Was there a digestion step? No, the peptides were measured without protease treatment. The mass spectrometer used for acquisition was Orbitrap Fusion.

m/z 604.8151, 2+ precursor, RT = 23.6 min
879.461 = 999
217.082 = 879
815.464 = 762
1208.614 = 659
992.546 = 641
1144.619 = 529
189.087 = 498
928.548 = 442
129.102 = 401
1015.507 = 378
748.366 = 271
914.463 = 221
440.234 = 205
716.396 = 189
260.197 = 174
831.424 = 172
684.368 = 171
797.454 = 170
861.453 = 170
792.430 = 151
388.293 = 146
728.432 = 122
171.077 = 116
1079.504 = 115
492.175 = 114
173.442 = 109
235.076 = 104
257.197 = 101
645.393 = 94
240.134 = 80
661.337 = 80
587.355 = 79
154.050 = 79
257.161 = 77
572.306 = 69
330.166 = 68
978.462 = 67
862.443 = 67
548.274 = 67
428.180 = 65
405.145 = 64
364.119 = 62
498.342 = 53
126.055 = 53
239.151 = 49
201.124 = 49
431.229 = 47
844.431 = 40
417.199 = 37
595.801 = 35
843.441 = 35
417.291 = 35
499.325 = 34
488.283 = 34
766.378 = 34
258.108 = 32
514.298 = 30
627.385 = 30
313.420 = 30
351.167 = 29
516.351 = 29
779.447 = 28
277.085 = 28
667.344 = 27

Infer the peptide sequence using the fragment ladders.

The neutral mass calculated from the precursor m/z 604.8151 and charge 2+ is 1207.616 Da.

y series, C-terminal residue first, counted from water plus a proton (19.018):
y2 260.197: +241.179 = a mass that would fit K + L/I
y3 388.293: +128.096 = K
y4 516.351: +128.058 = Q
y5 645.393: +129.042 = E
y6 792.430: +147.037 = M(+15.99)
y7 879.461: +87.031 = S
y8 992.546: +113.085 = L/I
Gap between the last y ion and the whole peptide (MH+): 216.08 = a mass that would fit C + L/I, or D + T, or E + S

Stepping through the b ions from the N-terminus, beginning from a proton (1.007):
b2 217.082: +216.075 = a mass that would fit C + L/I, or D + T, or E + S
b3 330.166: +113.084 = L/I
b4 417.199: +87.033 = S

Combined: <gap 216.075>LSM[Oxidation]EQK<gap 241.179>. These steps give only the mass of each gap. Leu and Ile weigh the same, so both are written L.

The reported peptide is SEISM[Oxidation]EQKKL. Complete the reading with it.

216.075 = SE (calculated 216.075)
241.179 = KL (calculated 241.179)
Total: 1207.612 Da calculated, 1207.616 Da from the precursor.

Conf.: almost certain, 99%
Annotated peaks: 260.197 = y2 +KL | 388.293 = y3 +K | 516.351 = y4 +Q | 645.393 = y5 +E | 792.430 = y6 +M[Oxidation] | 879.461 = y7 +S | 440.234 = y7 2+ | 992.546 = y8 +I | 217.082 = b2 +SE | 330.166 = b3 +I | 417.199 = b4 +S | 498.342 = y4-H2O | 499.325 = y4-NH3 | 627.385 = y5-H2O | 728.432 = y6-CH4SO | 815.464 = y7-CH4SO | 861.453 = y7-H2O | 431.229 = y7-H2O 2+ | 928.548 = y8-CH4SO | 189.087 = a2 | 1208.614 = precursor | 364.119 = int. SM[Oxidation]E | 405.145 = int. M[Oxidation]EQ | 492.175 = int. SM[Oxidation]EQ | 514.298 = int. EQKK
Probably co-isolated: KTM[Oxidation]DEVIERA (2+, m/z 604.30): 488.283 = y4 | 587.355 = y5 | 716.396 = y6 | 831.424 = y7 | 978.462 = y8 | 1079.504 = y9